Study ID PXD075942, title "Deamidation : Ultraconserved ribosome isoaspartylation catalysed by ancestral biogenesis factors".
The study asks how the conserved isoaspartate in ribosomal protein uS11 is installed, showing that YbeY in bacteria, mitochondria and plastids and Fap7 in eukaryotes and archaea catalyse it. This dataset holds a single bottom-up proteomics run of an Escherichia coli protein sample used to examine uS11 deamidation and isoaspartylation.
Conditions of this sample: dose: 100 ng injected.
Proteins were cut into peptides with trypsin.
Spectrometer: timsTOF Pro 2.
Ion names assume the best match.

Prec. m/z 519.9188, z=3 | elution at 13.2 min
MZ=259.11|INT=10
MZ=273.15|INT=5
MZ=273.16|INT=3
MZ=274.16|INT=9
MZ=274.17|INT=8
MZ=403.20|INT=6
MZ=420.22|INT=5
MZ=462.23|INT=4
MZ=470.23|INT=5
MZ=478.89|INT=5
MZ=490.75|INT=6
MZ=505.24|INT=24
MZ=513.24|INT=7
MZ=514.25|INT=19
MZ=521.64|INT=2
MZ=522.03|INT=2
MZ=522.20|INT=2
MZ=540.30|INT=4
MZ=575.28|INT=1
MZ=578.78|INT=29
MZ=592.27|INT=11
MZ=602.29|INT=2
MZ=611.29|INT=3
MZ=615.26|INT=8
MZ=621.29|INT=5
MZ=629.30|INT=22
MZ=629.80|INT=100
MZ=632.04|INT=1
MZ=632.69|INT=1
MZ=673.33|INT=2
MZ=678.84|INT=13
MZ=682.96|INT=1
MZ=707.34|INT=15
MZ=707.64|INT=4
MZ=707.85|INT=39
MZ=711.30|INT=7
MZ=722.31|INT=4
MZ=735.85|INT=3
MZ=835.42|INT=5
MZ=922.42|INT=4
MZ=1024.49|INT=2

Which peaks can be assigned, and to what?
y6 = 711.30, y9^2 = 505.24, y10^2 = 578.78, y11^2 = 629.30, y12^2 = 678.84, y13^2 = 707.34, y14^2 = 735.85, b7-H2O = 602.29, b8-H2O = 673.33, prec-NH3^3 = 514.25

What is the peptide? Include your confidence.
SGGVTFAARPQDHSQ 99%